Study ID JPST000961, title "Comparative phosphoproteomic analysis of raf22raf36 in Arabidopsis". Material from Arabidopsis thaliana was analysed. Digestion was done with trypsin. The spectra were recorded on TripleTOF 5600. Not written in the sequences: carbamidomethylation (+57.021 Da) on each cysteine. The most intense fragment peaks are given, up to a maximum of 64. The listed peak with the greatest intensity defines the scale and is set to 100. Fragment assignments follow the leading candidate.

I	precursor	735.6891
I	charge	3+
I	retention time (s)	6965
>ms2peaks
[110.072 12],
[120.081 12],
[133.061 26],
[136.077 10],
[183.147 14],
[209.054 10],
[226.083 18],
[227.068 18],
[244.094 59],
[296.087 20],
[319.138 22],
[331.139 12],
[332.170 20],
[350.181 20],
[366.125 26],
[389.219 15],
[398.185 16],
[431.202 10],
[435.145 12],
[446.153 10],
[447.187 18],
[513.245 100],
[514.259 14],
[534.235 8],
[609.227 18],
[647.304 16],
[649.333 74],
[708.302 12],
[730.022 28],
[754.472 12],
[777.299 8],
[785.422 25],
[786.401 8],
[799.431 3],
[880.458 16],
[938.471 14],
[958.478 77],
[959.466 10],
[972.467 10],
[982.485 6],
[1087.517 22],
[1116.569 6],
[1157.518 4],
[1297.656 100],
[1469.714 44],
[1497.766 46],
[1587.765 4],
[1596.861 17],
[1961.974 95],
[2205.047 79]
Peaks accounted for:
imm. H	110.072
imm. Y	136.077
b2-H2O	226.083
b2-NH3	227.068
b2	244.094
y2	319.138
internal-PPH	332.170
internal-PYK	389.219
y3-H2O	398.185
b4	446.153
internal-EGPY	447.187
y4	513.245
y11++	649.333
parent-NH3+++	730.022
b7-H2O	777.299
y15++	880.458
y8	958.478
y17-H2O++	972.467
y9	1087.517
y11	1297.656
y13	1497.766
y14	1596.861
y17	1961.974
parent	2205.047
Best match: DQSDYVSIPIEGPYKPPHY
Probability: 0.99
Modifications: none | Theoretical neutral mass: 2204.0426 Da | Backbone bonds with an ion: 9 of 18 | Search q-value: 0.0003 | Measured neutral mass: 2204.045 Da | Termini: one end was not made by the enzyme | Order not fixed by the main ion series: D1-Q2, S3-D4, S7-I8, P9-I10, G12-K15, H18-Y19